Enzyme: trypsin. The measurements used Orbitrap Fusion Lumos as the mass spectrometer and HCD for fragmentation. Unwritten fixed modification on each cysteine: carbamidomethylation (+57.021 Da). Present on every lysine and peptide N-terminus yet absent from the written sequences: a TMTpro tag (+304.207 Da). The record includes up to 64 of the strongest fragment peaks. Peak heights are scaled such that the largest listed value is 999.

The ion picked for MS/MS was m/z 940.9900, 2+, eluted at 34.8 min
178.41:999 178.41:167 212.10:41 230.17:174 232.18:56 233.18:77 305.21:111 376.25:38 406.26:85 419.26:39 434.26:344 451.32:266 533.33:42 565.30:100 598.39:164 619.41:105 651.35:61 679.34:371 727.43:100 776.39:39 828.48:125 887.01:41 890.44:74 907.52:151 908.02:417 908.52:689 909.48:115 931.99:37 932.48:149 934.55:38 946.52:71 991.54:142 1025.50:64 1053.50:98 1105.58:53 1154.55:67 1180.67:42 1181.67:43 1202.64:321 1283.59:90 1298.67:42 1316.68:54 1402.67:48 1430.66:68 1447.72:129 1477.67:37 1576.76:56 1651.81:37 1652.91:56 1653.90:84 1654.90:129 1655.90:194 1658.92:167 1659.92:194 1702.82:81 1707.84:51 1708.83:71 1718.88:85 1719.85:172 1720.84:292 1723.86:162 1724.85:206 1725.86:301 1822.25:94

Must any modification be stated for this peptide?
No, nothing to report.

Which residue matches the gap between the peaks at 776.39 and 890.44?
That is a gap of 114.05, so it matches asparagine (N) (residue mass 114.04).

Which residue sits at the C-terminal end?
K, lysine.

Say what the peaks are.
451.32 [y1 +K], 598.39 [y2 +F], 727.43 [y3 +E], 828.48 [y4 +T], 991.54 [y5 +Y], 1105.58 [y6 +N], 1202.64 [y7 +P], 1316.68 [y8 +N], 1447.72 [y9 +M], 434.26 [b1 +E], 565.30 [b2 +M], 679.34 [b3 +N], 776.39 [b4 +P], 890.44 [b5 +N], 1053.50 [b6 +Y], 1154.55 [b7 +T], 1283.59 [b8 +E], 1430.66 [b9 +F], 1298.67 [y8-H2O], 406.26 [a1], 651.35 [a3], 1025.50 [a6], 1402.67 [a9], 931.99 [p-H2O++], 932.48 [p-NH3++], 305.21 [tag ion]

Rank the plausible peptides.
#1 EMNPNYTEFK, almost certain

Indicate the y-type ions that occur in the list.
y1, y2, y3, y4, y5, y6, y7, y8 and y9.